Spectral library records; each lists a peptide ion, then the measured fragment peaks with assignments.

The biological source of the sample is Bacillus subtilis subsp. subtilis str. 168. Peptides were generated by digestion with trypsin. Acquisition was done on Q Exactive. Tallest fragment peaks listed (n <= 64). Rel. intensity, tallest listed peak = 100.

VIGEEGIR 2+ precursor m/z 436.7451
[101.071,2], [102.056,3] E immonium, [103.055,3], [104.053,4], [110.072,8],
[112.087,2] R-NH3 immonium, [115.087,3], [116.071,2], [120.081,62], [129.102,19],
[130.086,11], [136.076,21], [143.118,3] internal IG-CO, [147.113,16], [155.081,2],
[157.097,7], [158.093,5] y1-NH3+, [159.077,2] internal GE-CO, [167.081,1], [169.133,8],
[171.113,3] internal IG, [173.128,10], [175.119,22] y1+, [183.113,3], [185.092,4],
[185.165,81] a2+, [187.071,4] internal GE, [195.088,6], [197.129,4], [201.124,5],
[211.866,5], [213.159,11] b2+, [215.139,2], [226.119,4], [249.086,3],
[253.166,5], [253.657,3], [270.190,2] y2-H2O+, [272.135,2], [278.153,5],
[289.162,3], [328.196,1] y3-NH3+, [340.162,2], [345.223,10] y3+, [373.132,2],
[375.701,3], [400.189,3], [417.221,10], [419.208,2], [458.225,3],
[474.268,10] y4+, [497.246,3], [514.274,47], [531.314,2], [534.300,4],
[603.312,4] y5+, [614.354,1], [620.349,3], [643.311,2] y6-NH3+, [648.347,26],
[660.332,100] y6+, [767.416,3], [773.412,14] y7+, [826.448,2]
Reliability: 99%